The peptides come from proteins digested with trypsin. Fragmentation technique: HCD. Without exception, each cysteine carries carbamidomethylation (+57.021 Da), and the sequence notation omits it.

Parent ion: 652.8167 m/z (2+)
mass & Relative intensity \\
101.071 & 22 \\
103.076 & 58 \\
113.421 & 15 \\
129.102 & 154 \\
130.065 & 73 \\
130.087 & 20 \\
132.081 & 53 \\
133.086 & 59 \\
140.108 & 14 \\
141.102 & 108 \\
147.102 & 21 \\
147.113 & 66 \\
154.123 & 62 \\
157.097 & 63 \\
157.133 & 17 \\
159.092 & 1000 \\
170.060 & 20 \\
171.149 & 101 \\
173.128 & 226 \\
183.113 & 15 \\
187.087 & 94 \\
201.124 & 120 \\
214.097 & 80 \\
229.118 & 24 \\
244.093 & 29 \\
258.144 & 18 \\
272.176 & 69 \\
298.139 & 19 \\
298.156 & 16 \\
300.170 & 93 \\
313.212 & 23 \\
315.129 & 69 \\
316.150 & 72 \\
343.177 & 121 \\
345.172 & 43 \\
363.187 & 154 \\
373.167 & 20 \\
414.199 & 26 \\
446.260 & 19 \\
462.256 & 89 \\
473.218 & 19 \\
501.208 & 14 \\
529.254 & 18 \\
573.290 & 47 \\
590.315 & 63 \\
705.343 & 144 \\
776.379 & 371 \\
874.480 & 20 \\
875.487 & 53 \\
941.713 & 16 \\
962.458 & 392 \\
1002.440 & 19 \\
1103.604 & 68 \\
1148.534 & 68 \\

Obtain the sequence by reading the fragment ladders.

The precursor appears at m/z 652.8167 with charge 2+; its neutral mass is 1303.619 Da.

y fragments, read from the C-terminus, starting with one water and one proton (19.018):
y1 147.113: +128.095 = K
y3 363.187: +216.074 = a gap consistent with D + T, or E + S
y4 462.256: +99.069 = V
y5 590.315: +128.059 = Q
y6 705.343: +115.028 = D
y7 776.379: +71.036 = A
y8 962.458: +186.079 = W
y9 1148.534: +186.076 = W
What remains between the final y ion and the whole peptide (MH+)? 156.09 = a gap consistent with R, or G + V

Take a proton (1.007) as the start and read the b series from the N-terminus:
b? 157.097: +156.090 = a gap consistent with R, or G + V
b? 343.177: +186.080 = W
b? 529.254: +186.077 = W

Result: [156.090]WWADQV[216.074]K, incomplete where a mass is shown.

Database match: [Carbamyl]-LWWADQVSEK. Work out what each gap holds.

[Carbamyl]-L weighs 156.090, for the gap of 156.090.
SE weighs 216.075, for the gap of 216.074.
Whole peptide: calculated 1303.620 Da, measured 1303.619.

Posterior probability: 85%
Fragment matches:
101.071 imm(Q)
129.102 a1
130.087 y1-17
147.113 y1
157.097 b1
159.092 imm(W)
244.093 internal-DQ
258.144 y2-18
298.139 internal-VSE-18
315.129 internal-ADQ
316.150 internal-VSE
343.177 b2
345.172 internal-WW-28
363.187 y3
373.167 internal-WW
414.199 internal-ADQV
462.256 y4
473.218 y8-17(2+)
501.208 internal-WADQ
529.254 b3
573.290 y5-17
590.315 y5
705.343 y6
776.379 y7
962.458 y8
1148.534 y9